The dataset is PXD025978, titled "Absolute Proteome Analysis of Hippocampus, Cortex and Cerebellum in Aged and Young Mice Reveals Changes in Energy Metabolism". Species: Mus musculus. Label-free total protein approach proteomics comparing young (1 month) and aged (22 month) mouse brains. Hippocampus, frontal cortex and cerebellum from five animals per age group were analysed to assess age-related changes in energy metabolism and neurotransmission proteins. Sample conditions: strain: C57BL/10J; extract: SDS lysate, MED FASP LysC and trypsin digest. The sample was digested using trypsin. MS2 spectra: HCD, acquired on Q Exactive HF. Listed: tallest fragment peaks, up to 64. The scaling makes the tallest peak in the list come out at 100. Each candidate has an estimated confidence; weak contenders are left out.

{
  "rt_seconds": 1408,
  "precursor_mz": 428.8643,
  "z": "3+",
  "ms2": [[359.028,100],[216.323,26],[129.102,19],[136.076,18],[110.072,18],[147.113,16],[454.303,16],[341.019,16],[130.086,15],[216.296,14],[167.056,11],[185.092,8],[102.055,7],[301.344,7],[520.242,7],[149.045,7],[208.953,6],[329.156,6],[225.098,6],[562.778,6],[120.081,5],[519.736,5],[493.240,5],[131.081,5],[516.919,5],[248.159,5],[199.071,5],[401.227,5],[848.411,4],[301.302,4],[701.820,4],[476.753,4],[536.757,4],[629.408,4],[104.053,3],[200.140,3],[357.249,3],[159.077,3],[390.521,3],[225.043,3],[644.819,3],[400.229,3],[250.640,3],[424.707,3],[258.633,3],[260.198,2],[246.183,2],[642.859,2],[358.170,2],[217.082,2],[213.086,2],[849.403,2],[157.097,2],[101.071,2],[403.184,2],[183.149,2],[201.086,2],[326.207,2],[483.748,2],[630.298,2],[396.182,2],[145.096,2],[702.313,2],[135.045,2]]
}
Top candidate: DPSHAFNHMTK
ID confidence: almost certain
PTMs: none; Theoretical neutral mass: 1283.5717 Da; Backbone bonds with an ion: 8 of 10; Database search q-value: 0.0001; Measured neutral mass: 1283.571 Da; Order not shown by the fragments: A5-F6, H8-M9
Marked peaks: M immonium at 104.053, H immonium at 110.072, F immonium at 120.081, y_1-H2O at 129.102, y_1-NH3 at 130.086, y_1 at 147.113, a_2 at 185.092, b_2 at 213.086, y_2 at 248.159, y_4^2 at 258.633, y_9^3 at 358.170, y_10^3 at 390.521, y_7^2 at 424.707, y_8^2 at 493.240, y_9^2 at 536.757, y_5 at 630.298, y_7 at 848.411